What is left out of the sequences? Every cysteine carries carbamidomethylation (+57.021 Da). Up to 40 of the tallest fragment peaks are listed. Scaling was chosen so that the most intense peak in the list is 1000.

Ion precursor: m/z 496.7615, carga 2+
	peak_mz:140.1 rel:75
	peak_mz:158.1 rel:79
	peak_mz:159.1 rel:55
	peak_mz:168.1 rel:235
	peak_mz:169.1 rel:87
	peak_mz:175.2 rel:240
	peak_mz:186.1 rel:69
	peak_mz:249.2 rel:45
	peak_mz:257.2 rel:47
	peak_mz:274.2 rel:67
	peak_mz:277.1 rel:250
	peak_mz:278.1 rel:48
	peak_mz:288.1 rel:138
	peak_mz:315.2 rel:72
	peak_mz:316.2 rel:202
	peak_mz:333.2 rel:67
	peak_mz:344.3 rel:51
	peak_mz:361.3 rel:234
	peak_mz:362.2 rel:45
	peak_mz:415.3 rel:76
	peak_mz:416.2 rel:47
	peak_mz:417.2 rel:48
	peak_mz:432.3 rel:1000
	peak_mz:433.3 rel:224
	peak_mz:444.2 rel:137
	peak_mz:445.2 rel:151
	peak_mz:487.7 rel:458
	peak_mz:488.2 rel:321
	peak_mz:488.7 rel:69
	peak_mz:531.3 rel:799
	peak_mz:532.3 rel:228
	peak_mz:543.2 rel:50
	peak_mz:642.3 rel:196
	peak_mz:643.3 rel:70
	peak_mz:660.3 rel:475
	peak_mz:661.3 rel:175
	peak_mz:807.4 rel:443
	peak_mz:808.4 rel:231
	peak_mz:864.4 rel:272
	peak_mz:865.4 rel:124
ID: QGFEVASVR - confident
Mods: none | Molecular formula: C43H69N13O14 | Precursor mass error: -0.2 ppm | Explained intensity: 82% | Backbone bonds with an ion: 8 of 8 | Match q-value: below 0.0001 | Taxon: Trichodesmium erythraeum | Residues whose order the peaks leave open: none
Explained peaks:
168.1,b2-H2O
175.2,y1
186.1,b2
274.2,y2
315.2,b3-H2O
316.2,b3-NH3
333.2,b3
344.3,y3-NH3
361.3,y3
362.2,y3 M+1
415.3,y4-NH3
432.3,y4
433.3,y4 M+1
444.2,b4-H2O
445.2,b4-NH3
487.7,precursor-H2O^2
531.3,y5
532.3,y5 M+1
543.2,b5-H2O
642.3,y6-H2O
660.3,y6
661.3,y6 M+1
807.4,y7
808.4,y7 M+1
864.4,y8
865.4,y8 M+1

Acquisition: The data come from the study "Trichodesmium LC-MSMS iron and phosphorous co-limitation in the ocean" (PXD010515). Sample origin: Trichodesmium erythraeum IMS101. Protease for the digest: trypsin. Data were collected on Orbitrap Fusion. Fragments were measured at unit resolution, so match them within 0.5 m/z.